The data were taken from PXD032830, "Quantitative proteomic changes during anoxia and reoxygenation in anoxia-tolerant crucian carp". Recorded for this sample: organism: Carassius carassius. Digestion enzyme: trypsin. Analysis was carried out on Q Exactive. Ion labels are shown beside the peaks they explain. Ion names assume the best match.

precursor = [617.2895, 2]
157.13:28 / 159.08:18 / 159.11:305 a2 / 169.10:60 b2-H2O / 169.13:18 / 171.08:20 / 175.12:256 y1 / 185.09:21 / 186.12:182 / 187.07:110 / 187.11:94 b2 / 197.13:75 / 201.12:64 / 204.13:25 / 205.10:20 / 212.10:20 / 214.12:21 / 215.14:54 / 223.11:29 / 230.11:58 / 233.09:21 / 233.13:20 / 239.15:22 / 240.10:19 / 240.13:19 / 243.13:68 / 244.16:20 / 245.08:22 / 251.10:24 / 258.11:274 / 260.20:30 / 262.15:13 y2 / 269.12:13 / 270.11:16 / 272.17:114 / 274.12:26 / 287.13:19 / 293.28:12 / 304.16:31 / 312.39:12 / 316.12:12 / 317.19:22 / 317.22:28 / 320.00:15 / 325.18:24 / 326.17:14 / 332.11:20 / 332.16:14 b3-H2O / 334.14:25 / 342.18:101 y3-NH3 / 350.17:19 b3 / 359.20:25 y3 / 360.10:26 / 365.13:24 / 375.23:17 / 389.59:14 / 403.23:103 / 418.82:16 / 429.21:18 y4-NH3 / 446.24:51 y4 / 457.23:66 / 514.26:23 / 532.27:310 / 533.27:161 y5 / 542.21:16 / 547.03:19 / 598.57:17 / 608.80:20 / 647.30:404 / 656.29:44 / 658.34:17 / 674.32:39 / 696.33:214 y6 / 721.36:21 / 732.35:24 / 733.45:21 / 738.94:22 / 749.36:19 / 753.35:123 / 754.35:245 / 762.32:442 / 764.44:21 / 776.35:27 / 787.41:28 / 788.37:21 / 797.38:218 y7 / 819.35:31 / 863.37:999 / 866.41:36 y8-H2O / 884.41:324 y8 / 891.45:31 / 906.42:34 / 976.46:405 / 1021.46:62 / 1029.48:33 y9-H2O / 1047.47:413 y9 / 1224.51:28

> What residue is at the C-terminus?
R, that is, arginine.

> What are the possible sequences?
SVYSTYSSPSR (99%)

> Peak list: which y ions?
y1, y2, y3, y4, y5, y6, y7, y8 and y9.

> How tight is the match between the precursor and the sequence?
Using the theoretical m/z of 617.2909, one obtains an error of -2.3 ppm.

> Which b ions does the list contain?
b2 and b3.

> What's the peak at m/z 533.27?
Peak at m/z 533.27, assigned y5: the last 5 residues (SSPSR), charge 1+.